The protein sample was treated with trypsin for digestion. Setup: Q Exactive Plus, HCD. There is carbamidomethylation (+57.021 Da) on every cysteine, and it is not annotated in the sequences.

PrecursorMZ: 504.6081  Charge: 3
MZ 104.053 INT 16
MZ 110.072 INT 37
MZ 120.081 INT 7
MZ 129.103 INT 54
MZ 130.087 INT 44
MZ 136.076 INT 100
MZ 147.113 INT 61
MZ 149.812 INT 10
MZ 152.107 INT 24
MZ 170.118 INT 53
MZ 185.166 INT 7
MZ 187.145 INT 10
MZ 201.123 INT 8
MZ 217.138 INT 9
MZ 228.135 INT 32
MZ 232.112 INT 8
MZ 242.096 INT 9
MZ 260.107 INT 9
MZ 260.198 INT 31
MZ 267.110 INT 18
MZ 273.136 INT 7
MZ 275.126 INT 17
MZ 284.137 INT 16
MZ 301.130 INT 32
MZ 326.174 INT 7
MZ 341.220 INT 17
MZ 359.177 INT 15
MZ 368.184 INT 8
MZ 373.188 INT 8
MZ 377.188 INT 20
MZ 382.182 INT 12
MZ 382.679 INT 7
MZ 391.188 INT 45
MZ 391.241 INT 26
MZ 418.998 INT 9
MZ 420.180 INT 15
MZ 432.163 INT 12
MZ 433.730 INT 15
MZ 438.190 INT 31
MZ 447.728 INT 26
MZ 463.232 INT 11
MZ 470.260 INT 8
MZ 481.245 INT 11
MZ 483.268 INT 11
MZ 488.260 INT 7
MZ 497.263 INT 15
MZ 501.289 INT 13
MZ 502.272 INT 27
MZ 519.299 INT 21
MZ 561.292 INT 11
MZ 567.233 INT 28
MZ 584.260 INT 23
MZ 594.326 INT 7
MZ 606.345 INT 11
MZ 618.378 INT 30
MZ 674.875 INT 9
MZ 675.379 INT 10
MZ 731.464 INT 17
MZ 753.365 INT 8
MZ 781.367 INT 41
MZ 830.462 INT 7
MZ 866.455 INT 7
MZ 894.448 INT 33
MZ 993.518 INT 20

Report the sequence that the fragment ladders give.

The neutral mass calculated from the precursor m/z 504.6081 and charge 3+ is 1510.802 Da.

Starting from water plus a proton (19.018), the y series reads from the C-terminus:
y1 147.113: +128.095 = K
y2 260.198: +113.085 = L/I
y3 391.241: +131.043 = M
y4 519.299: +128.058 = Q
Step from the final y ion to the whole peptide (MH+): 992.51 = a stretch of undetermined residues

Stepping through the b ions from the N-terminus, beginning from a proton (1.007):
b2 301.130: +300.123 = a gap that could be H + Y, or N + W
b3 438.190: +137.060 = H
b4 567.233: +129.043 = E
b? 781.367: +214.134 = a gap that could be L/I + T
b? 894.448: +113.081 = L/I
b? 993.518: +99.070 = V

That gives <300.123>HE<214.134>LVQMLK; these steps do not settle the rest. I and L are not distinguished.

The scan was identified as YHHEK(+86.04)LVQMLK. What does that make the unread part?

Gap 300.123 -> YH (300.122)
Gap 214.134 -> K(+86.04) (214.132)
Its calculated mass is 1510.797 Da, and the precursor gives 1510.802.

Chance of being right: 0.90
Identified fragments: 136.076 imm. Y | 147.113 y1 | 129.103 y1-H2O | 391.188 b5 2+ | 130.087 y1-NH3 | 781.367 b5 | 110.072 imm. H | 894.448 b6 | 301.130 b2 | 228.135 int. VQ | 438.190 b3 | 260.198 y2 | 567.233 b4 | 502.272 y4-NH3 | 391.241 y3 | 447.728 b6 2+ | 519.299 y4 | 993.518 b7 | 267.110 int. HE | 275.126 int. HH | 341.220 int. LVQ | 104.053 imm. M | 497.263 b7 2+ | 359.177 int. VQM | 420.180 b3-H2O | 501.289 y4-H2O | 382.182 b5-H2O 2+ | 481.245 int. HEK(+86.04) | 463.232 int. HEK(+86.04)-H2O | 561.292 b8 2+ | 606.345 y9 2+ | 675.379 y10 2+ M+1 | 260.107 int. QM | 674.875 y10 2+ | 232.112 int. QM-CO | 373.188 int. QML | 488.260 b7-H2O 2+ | 273.136 a2 | 866.455 a6 | 594.326 int. HEK(+86.04)L